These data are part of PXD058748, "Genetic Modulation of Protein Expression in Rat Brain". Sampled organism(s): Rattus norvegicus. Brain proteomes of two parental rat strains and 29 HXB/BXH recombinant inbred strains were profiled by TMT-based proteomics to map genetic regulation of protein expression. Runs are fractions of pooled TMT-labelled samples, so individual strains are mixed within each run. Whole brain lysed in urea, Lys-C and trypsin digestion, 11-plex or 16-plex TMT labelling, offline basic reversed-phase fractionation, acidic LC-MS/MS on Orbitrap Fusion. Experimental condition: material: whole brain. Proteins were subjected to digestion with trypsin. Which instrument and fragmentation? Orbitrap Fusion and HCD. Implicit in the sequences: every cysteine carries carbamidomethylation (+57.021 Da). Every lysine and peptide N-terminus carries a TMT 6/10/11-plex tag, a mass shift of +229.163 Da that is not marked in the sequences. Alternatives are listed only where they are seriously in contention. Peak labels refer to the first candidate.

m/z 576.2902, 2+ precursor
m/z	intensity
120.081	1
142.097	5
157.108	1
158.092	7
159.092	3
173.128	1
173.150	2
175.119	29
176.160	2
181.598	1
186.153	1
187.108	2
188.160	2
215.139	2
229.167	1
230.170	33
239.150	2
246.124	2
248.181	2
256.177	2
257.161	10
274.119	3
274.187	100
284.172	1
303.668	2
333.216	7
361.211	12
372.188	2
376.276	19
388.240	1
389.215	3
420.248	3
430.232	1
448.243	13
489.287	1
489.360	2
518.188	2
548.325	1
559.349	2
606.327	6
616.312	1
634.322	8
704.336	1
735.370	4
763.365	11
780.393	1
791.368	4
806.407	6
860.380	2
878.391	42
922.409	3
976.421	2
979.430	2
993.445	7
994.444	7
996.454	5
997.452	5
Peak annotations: [(175.119, "y_1"), (274.187, "y_2"), (389.215, "y_3"), (704.336, "y_5"), (791.368, "y_6"), (361.211, "b_1"), (448.243, "b_2"), (634.322, "b_3"), (763.365, "b_4"), (878.391, "b_5"), (157.108, "y_1-H2O"), (158.092, "y_1-NH3"), (256.177, "y_2-H2O"), (257.161, "y_2-NH3"), (372.188, "y_3-NH3"), (430.232, "b_2-H2O"), (616.312, "b_3-H2O"), (860.380, "b_5-H2O"), (333.216, "a_1"), (420.248, "a_2"), (606.327, "a_3"), (735.370, "a_4"), (246.124, "internal SW-CO"), (274.119, "internal SW"), (518.188, "internal SWED"), (159.092, "imm. W"), (230.170, "intact tag")]
First choice: MSWEDVR (0.99)
Formula: C47[13C]4H79N12[15N]O15S | Monoisotopic mass: 1150.5644 Da | Error: +1.3 ppm | Bond coverage: 6 of 6 | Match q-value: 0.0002 | Neutral mass: 1150.566 Da | Residues whose order the peaks leave open: none